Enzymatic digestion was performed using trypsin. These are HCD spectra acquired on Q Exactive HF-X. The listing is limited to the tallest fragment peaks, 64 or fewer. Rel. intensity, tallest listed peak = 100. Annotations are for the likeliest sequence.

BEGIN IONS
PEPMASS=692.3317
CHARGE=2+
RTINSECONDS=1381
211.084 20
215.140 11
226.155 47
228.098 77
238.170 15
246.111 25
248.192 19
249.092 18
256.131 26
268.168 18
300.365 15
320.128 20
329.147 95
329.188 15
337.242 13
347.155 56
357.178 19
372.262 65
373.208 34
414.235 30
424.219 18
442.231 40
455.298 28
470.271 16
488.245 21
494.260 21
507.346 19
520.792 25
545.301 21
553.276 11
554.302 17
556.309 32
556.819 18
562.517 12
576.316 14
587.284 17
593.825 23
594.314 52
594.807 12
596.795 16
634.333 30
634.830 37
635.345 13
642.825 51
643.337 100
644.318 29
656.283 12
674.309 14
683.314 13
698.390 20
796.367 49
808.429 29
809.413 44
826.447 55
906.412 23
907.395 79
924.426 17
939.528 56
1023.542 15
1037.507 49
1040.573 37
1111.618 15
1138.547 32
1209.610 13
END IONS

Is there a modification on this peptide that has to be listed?
Yes, record phosphorylation on T9.

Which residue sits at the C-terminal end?
Lysine, i.e. K.

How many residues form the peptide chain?
It has 12 residues.

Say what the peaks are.
372.262 y(3)+ +PKK
553.276 y(4)+ +T(ph)
796.367 y(6)+ +NE
924.426 y(7)+ +Q
1037.507 y(8)+ +I
1138.547 y(9)+ +T
1209.610 y(10)+ +A
246.111 b(3)+ +SSA
347.155 b(4)+ +T
455.298 y(4)-H3PO4+
698.390 y(6)-H3PO4+
826.447 y(7)-H3PO4+
906.412 y(7)-H2O+
907.395 y(7)-NH3+
939.528 y(8)-H3PO4+
470.271 y(8)-H3PO4++
1040.573 y(9)-H3PO4+
520.792 y(9)-H3PO4++
1111.618 y(10)-H3PO4+
556.309 y(10)-H3PO4++
596.795 y(10)-NH3++
228.098 b(3)-H2O+
329.147 b(4)-H2O+
442.231 b(5)-H2O+
643.337 parent-H3PO4++
683.314 parent-H2O++
215.140 internal-TI
226.155 internal-PK
373.208 internal-SATI
414.235 internal-ATIQ

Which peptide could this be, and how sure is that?
SSATIQNET(ph)PKK
Certainty: confident, 99%
Close rivals: nothing close

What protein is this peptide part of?
Protein FAM76B (FAM76B, Q5HYJ3), residues 207 to 218.